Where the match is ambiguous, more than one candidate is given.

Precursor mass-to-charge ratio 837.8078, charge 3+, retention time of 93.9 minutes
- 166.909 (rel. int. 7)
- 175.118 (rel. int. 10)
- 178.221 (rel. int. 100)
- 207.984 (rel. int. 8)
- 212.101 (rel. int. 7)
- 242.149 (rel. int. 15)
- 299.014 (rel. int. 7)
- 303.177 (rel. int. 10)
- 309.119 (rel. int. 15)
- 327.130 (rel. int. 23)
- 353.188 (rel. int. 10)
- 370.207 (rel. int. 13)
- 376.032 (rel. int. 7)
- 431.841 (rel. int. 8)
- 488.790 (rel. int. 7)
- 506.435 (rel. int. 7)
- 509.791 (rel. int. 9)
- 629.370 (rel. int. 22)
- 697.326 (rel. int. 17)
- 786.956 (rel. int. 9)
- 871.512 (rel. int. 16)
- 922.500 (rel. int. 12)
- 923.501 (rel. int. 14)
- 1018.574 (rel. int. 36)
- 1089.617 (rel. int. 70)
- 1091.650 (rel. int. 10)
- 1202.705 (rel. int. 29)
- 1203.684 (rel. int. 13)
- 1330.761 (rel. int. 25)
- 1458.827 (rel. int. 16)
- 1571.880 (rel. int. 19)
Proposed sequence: QSQLQELILQQIAFK[+114.0429]NLVQR
Assignment confidence: 99%
Monoisotopic mass: 2510.3969 Da; Explained intensity: 62%; Bond coverage: 10 of 19; Protein match: Transcription factor Dp-1 (TFDP1, Q14186); Observed mass: 2510.402 Da
Matched peaks: 175.118 is y1; 242.149 is int QL; 303.177 is y2; 327.130 is b3-NH3; 370.207 is int QLQ; 509.791 is y7^2; 629.370 is y5; 697.326 is b6-NH3; 871.512 is y6; 922.500 is b8-H2O; 923.501 is b8-H2O isotope; 1018.574 is y7; 1089.617 is y8; 1202.705 is y9; 1330.761 is y10; 1458.827 is y11; 1571.880 is y12

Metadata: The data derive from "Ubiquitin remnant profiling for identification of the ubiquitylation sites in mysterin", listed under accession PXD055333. The sample is from Homo sapiens. Recorded for this sample: strain: HEK293T; material: cells; genotype: mysterin RING finger mutant (H4014N) overexpression; extract: K-ε-GG ubiquitin remnant peptide enrichment. The digestion used trypsin. The measurements used Orbitrap Fusion Lumos as the mass spectrometer and HCD for fragmentation.